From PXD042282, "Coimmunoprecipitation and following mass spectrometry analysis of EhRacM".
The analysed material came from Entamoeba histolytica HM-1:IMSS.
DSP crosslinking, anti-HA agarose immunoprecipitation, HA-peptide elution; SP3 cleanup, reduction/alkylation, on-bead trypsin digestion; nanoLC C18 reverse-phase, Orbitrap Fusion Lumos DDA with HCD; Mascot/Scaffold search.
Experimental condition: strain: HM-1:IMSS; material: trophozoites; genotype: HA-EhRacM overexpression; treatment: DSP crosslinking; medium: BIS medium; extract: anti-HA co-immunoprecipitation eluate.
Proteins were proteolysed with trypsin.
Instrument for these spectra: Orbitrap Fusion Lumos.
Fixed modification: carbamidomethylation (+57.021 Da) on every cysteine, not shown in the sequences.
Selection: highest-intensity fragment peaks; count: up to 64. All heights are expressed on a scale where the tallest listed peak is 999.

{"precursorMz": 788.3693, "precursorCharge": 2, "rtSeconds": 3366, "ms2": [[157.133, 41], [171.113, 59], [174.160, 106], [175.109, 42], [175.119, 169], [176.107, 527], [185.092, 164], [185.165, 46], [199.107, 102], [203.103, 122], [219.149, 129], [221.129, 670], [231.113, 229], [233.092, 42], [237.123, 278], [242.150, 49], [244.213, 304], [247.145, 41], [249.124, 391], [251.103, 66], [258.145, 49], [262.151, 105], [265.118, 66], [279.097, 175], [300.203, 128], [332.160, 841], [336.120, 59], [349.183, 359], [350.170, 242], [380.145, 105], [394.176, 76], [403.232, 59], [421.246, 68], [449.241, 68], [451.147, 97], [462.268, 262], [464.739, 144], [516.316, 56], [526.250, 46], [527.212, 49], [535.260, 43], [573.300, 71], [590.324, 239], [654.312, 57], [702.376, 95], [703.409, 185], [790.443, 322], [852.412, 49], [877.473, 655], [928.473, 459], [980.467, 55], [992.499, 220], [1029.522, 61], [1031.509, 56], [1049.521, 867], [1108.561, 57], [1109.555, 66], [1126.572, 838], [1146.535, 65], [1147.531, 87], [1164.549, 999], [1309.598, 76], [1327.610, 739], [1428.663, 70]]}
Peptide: FTYDGDSSLQLSSR
Probability: 0.99
Competing matches: none close
Elemental formula: C67H102N18O26
Monoisotopic mass: 1574.7213 Da
Precursor mass error: +1.8 ppm
Matched intensity: 67%
Backbone bonds with an ion: 13 of 13
Source protein: MRH domain-containing protein (EHI_096320, C4LWE5)
Taxon: Entamoeba histolytica
Neutral mass: 1574.724 Da
Residues the ladder does not order: none
Peak identities: 175.119 (y_1+), 221.129 (a_2+), 231.113 (b_2-H2O+), 237.123 (internal-TY-CO), 242.150 (internal-LQ), 249.124 (b_2+), 251.103 (internal-YD-CO), 262.151 (y_2+), 265.118 (internal-TY), 279.097 (internal-YD), 332.160 (y_3-NH3+), 336.120 (internal-YDG), 349.183 (y_3+), 380.145 (internal-TYD), 394.176 (b_3-H2O+), 451.147 (internal-YDGD), 462.268 (y_4+), 527.212 (b_4+), 573.300 (y_5-NH3+), 590.324 (y_5+), 703.409 (y_6+), 790.443 (y_7+), 877.473 (y_8+), 992.499 (y_9+), 1031.509 (y_10-H2O+), 1049.521 (y_10+), 1146.535 (y_11-H2O+), 1147.531 (y_11-NH3+), 1164.549 (y_11+), 1309.598 (y_12-H2O+), 1327.610 (y_12+), 1428.663 (y_13+)
Probable second peptide in the scan: TTFVPTPEGELQQK [z=2] - 203.103 (b_2+), 350.170 (b_3+), 403.232 (y_3+), 449.241 (b_4+), 516.316 (y_4+), 702.376 (y_6+), 928.473 (y_8+), 1029.522 (y_9+), 1126.572 (y_10+)